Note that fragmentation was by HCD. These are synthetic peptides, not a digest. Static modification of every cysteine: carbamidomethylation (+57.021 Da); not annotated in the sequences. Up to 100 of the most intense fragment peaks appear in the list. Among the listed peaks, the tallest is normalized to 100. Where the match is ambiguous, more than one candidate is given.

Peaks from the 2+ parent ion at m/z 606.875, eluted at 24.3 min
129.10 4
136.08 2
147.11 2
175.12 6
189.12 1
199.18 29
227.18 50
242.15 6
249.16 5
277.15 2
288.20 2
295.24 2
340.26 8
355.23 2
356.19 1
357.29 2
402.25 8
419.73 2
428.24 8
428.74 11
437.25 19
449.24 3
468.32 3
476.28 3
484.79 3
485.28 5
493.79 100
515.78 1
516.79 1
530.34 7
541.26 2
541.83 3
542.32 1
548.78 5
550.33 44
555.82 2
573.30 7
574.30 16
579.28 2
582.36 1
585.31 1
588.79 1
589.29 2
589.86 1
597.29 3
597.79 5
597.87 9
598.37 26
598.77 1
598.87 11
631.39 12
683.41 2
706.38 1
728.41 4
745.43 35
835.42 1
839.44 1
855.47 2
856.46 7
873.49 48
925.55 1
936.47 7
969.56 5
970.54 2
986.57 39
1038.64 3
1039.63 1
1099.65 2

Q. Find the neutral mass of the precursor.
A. 1211.735 Da = 2 × (m/z − 1.00728).

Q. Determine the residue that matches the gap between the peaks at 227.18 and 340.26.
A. The gap is 113.08, which matches leucine or isoleucine (L/I), residue mass 113.08.

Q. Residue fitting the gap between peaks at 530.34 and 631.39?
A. Observed 101.05, residue mass 101.05, matched to threonine (T).

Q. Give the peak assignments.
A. 175.12 y1 +R, 288.20 y2 +L, 402.25 y3 +N, 530.34 y4 +K, 631.39 y5 +T, 745.43 y6 +N, 873.49 y7 +Q, 437.25 y7^2, 986.57 y8 +I, 493.79 y8^2, 550.33 y9^2 +L, 227.18 b2 +IL, 340.26 b3 +I, 468.32 b4 +Q, 582.36 b5 +N, 683.41 b6 +T, 925.55 b8 +KN, 728.41 y6-NH3, 855.47 y7-H2O, 856.46 y7-NH3, 428.24 y7-H2O^2, 428.74 y7-NH3^2, 969.56 y8-NH3, 484.79 y8-H2O^2, 485.28 y8-NH3^2, 199.18 a2, 597.87 p-H2O^2, 242.15 IQ internal, 355.23 LIQ internal, 356.19 IQN internal

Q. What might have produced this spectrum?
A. ILIQNTKNLR
Probability correct: 99%

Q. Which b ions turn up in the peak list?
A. b2, b3, b4, b5, b6 and b8.